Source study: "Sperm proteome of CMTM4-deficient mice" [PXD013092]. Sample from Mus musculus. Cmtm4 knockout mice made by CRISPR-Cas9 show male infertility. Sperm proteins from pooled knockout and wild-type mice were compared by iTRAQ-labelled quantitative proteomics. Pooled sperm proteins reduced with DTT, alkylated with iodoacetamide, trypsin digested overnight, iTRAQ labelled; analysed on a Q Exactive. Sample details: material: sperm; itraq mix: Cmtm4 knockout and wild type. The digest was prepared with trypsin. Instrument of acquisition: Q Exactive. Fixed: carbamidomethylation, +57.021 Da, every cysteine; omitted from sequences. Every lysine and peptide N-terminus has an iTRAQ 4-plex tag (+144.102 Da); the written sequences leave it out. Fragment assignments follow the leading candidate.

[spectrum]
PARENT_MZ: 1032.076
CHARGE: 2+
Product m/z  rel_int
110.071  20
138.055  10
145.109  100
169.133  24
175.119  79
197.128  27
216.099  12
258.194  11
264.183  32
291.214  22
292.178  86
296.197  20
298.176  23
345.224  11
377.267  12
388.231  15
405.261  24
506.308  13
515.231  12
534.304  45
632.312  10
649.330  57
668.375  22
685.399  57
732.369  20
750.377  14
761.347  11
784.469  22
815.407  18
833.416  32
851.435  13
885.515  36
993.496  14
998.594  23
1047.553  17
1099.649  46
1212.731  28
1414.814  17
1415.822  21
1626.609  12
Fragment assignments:
- y1, 175.119
- y6, 685.399
- y7, 784.469
- y8, 885.515
- y9, 998.594
- y10, 1099.649
- y11, 1212.731
- y13, 1414.814
- b1, 292.178
- b2, 405.261
- b3, 534.304
- b4, 649.330
- b5, 750.377
- b6, 851.435
- y6-17, 668.375
- b5-18, 732.369
- b6-18, 833.416
- b8-18, 1047.553
- a1, 264.183
- a2, 377.267
- a3, 506.308
- VP-28 internal, 169.133
- VP internal, 197.128
- SQ internal, 216.099
- VPV internal, 296.197
- TVP internal, 298.176
- intact tag, 145.109
- y13 13C, 1415.822
Best match: FIEDTTLTITVPVVSQR
Assignment confidence: firm, 99%
Modified residues: only the fixed ones
Elemental formula: C90[13C]3H155N22[15N]O29
Calculated monoisotopic mass: 2062.1432 Da
Precursor neutral mass: 2062.137 Da